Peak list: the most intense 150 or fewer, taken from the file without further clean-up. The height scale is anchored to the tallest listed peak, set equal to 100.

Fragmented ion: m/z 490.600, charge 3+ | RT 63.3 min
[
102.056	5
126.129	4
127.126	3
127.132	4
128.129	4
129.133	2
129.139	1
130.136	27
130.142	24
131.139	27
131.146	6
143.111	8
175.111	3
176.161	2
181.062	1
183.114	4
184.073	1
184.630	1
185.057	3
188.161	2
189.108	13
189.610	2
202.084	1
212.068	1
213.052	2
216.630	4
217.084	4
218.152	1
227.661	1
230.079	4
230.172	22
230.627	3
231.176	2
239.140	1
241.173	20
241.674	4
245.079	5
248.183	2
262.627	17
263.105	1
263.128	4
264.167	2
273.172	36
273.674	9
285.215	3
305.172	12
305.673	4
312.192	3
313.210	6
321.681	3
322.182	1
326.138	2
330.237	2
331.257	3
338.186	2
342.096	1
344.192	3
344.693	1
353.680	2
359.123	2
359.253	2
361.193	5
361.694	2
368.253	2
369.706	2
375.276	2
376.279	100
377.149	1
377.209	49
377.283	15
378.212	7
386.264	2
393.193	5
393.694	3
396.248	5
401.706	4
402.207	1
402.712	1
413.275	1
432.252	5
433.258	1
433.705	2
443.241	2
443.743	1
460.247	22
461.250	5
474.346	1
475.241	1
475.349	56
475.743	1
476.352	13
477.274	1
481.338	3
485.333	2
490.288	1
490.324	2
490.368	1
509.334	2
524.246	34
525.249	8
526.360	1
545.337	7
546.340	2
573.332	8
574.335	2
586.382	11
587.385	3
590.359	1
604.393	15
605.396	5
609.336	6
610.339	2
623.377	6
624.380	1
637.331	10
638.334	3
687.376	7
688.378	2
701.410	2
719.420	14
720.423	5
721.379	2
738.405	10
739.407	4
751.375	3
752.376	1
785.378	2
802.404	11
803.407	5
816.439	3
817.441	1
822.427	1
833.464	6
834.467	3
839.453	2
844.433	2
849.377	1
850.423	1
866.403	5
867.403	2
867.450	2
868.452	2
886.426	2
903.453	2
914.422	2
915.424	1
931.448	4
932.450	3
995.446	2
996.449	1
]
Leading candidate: (tmt)-M(ox)M(ox)INDEVK(tmt), 99%
Mods: a TMT 6/10/11-plex tag on the N-terminus, oxidation on M1, oxidation on M2 and a TMT 6/10/11-plex tag on K8 | Molecular formula: C56[13C]8H110N12[15N]2O20S2 | Backbone bonds with an ion: 7 of 7 | From protein: Pyridoxamine 5'-phosphate oxidase-related FMN-binding (Dhaf_0013, B8FXX7) | Protein positions: 1-8
Fragment matches: {"102.056": "imm. E", "126.129": "tag reporter", "127.126": "tag reporter", "127.132": "tag reporter", "128.129": "tag reporter", "129.133": "tag reporter", "129.139": "tag reporter", "130.136": "tag reporter", "130.142": "tag reporter", "131.139": "tag reporter", "131.146": "tag reporter", "202.084": "int. ND-CO", "217.084": "int. DE-CO", "230.079": "int. ND", "230.172": "whole tag", "231.176": "whole tag isotope", "245.079": "int. DE", "359.123": "int. NDE", "359.253": "y1-NH3", "376.279": "y1", "377.209": "b1", "377.283": "y1 isotope", "378.212": "b1 isotope", "460.247": "b2-CH4SO", "461.250": "b2-CH4SO isotope", "475.349": "y2", "476.352": "y2 isotope", "524.246": "b2", "525.249": "b2 isotope", "573.332": "b3-CH4SO", "574.335": "b3-CH4SO isotope", "586.382": "y3-H2O", "587.385": "y3-H2O isotope", "604.393": "y3", "605.396": "y3 isotope", "609.336": "a3", "610.339": "a3 isotope", "637.331": "b3", "638.334": "b3 isotope", "687.376": "b4-CH4SO", "688.378": "b4-CH4SO isotope", "701.410": "y4-H2O", "719.420": "y4", "720.423": "y4 isotope", "751.375": "b4", "752.376": "b4 isotope", "802.404": "b5-CH4SO", "803.407": "b5-CH4SO isotope", "816.439": "y5-NH3", "817.441": "y5-NH3 isotope", "833.464": "y5", "834.467": "y5 isotope", "849.377": "b5-NH3", "866.403": "b5", "867.403": "b5 isotope", "931.448": "b6-CH4SO", "932.450": "b6-CH4SO isotope", "995.446": "b6", "996.449": "b6 isotope"}

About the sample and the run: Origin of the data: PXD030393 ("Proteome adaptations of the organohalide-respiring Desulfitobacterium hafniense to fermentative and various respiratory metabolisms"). The sample is from Desulfitobacterium hafniense DCB-2. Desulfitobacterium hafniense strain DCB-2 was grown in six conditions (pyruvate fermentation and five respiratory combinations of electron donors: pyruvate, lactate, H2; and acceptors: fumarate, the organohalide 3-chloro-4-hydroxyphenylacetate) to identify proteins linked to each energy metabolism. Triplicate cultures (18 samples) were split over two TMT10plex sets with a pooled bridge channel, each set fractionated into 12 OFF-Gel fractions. Experimental condition: strain: DCB-2; material: cells; extract: OFF-Gel peptide fraction; fraction: 01. Protease for the digest: trypsin. The instrument was Orbitrap Fusion Lumos, and the fragmentation method was HCD.